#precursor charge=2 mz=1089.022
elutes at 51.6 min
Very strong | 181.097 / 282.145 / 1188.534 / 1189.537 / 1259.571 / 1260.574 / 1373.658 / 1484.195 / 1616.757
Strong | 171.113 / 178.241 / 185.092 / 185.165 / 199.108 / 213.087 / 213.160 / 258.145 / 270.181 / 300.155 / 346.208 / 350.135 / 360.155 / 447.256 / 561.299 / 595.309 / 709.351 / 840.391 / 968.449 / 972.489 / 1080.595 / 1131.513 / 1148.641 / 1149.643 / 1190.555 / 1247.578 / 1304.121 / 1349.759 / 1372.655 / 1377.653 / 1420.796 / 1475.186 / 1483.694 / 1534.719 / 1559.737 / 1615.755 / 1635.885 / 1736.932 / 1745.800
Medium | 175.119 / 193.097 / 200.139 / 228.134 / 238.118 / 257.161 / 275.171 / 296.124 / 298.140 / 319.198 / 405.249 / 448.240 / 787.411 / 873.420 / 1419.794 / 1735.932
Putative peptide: VLGYEGWLAGYQMNFETAK - near certain
Modifications: none; Elemental formula: C101H145N23O29S; Monoisotopic mass: 2176.0299 Da; Bond coverage: 13 of 18; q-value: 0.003; Protein: Non-selective voltage-gated ion channel VDAC1 (VDAC1, P21796); Location: 143-161; Neutral mass: 2176.029 Da; Peptide ends: one end was not made by the enzyme
Fragment annotation:
319.198: y3
448.240: y4
595.309: y5
709.351: y6
840.391: y7
968.449: y8
1131.513: y9
1188.534: y10
1259.571: y11
1372.655: y12
1615.755: y14
213.160: b2
270.181: b3
200.139: y2-H2O
185.165: a2
350.135: GYE internal
1189.537: y10+i
1260.574: y11+i
1373.658: y12+i

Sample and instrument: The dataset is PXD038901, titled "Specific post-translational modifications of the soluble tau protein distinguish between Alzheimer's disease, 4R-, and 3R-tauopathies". Origin (species): Homo sapiens. Sample conditions: material: post mortem brain cortex. The digestion used trypsin. Spectra were recorded on Orbitrap Fusion Lumos using HCD fragmentation.